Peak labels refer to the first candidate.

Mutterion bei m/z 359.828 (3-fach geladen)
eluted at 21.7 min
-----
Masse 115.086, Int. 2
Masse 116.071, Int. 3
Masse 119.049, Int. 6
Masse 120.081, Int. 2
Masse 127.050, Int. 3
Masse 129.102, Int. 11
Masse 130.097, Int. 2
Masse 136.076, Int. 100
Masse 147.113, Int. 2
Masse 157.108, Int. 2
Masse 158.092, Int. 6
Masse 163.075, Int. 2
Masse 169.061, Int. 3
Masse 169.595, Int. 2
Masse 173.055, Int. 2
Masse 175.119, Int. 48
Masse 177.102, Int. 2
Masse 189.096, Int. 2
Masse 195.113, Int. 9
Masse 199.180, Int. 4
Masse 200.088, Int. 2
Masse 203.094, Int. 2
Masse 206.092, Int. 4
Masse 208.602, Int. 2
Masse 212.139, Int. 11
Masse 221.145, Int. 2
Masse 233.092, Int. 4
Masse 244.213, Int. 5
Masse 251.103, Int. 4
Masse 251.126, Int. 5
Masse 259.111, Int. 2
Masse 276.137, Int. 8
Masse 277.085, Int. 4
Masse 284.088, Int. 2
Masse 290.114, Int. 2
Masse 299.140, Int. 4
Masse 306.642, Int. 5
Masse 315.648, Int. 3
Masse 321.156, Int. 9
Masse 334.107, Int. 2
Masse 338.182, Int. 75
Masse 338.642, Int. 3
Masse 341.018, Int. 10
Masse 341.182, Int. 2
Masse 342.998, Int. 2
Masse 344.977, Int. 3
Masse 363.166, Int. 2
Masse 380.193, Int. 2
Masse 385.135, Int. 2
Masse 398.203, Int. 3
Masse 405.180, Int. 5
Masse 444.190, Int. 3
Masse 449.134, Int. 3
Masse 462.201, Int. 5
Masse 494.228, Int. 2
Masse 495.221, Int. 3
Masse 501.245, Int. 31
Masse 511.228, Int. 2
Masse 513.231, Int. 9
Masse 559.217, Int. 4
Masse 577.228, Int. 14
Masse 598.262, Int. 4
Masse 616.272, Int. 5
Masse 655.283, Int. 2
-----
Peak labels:
y1+ 175.12
y2+ 338.18
y2++ 169.60
y3+ 501.25
y3++ 251.13
y4+ 616.27
b2+ 276.14
b3+ 405.18
b3++ 203.09
b4+ 462.20
b5+ 577.23
y1-H2O+ 157.11
y1-NH3+ 158.09
y2-NH3+ 321.16
y4-H2O+ 598.26
y5-H2O+ 655.28
b2-CH4SO+ 212.14
b2-NH3+ 259.11
b3-CH4SO+ 341.18
b4-CH4SO+ 398.20
b4-H2O+ 444.19
b5-CH4SO+ 513.23
b5-H2O+ 559.22
GD internal 173.06
M[+15.9949]E internal 277.09
M[+15.9949]EG internal 334.11
M[+15.9949]EGD internal 449.13
imm Y 136.08
Possible identities:
1) KM[+15.9949]EGDYYR: 0.99
Modified residues: oxidation on M2
Intensity explained: 75%

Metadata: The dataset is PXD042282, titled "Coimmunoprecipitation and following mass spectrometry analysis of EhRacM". The sample is from Entamoeba histolytica HM-1:IMSS. Digestion of the proteins employed trypsin. The spectra were recorded on Orbitrap Fusion Lumos.